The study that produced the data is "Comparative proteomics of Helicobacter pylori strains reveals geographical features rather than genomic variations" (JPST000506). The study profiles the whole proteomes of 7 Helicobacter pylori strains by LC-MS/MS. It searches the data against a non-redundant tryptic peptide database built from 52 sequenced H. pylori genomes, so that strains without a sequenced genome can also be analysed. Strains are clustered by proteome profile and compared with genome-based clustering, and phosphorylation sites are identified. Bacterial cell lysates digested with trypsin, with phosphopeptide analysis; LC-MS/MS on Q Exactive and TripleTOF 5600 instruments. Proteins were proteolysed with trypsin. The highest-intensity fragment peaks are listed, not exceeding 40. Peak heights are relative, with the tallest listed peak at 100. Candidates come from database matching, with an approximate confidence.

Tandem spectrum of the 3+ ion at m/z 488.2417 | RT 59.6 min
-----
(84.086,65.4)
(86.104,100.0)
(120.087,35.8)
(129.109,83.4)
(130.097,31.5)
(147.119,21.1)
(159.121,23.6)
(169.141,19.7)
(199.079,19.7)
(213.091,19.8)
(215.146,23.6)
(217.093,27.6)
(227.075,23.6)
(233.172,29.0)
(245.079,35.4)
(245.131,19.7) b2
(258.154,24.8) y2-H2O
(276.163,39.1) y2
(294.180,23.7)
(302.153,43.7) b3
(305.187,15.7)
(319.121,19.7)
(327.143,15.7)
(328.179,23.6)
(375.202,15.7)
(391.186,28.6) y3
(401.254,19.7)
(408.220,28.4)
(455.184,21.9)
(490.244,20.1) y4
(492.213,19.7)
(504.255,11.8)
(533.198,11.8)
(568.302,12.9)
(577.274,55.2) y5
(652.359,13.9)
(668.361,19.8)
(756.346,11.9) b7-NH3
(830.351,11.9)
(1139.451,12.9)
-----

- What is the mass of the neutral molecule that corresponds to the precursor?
  1461.703 Da, from (m/z − 1.00728) × 3.

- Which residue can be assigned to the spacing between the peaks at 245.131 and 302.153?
  Gap 57.022: glycine (G), residue mass 57.021.

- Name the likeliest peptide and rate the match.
  1) LMGIEDNISVDEK	very strong, 99%